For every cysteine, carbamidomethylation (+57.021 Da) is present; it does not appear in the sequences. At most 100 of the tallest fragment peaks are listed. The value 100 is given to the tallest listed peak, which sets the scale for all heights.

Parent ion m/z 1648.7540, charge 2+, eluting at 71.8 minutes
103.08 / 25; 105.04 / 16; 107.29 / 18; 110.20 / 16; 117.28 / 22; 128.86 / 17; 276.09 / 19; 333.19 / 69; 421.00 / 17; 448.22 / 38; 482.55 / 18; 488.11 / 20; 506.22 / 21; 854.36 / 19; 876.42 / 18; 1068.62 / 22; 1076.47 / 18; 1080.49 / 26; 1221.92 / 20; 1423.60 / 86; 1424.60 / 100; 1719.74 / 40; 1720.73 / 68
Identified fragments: 333.19 = y3; 448.22 = y4; 1080.49 = y9; 1423.60 = y12; 1719.74 = y15; 506.22 = b4; 876.42 = b8; 1424.60 = y12 iso1; 1720.73 = y15 iso1
ID: FTEQVEAAVEALSSDPAQPMDENEFIDASR (0.60)
Neutral mass: 3295.493 Da

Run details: Organism of origin: Homo sapiens. Recorded for this sample: run type: fraction series; material: kidney cortex biopsy, pooled; fraction: gel slice 08. Digestion enzyme: trypsin. Spectra were acquired on Q Exactive HF.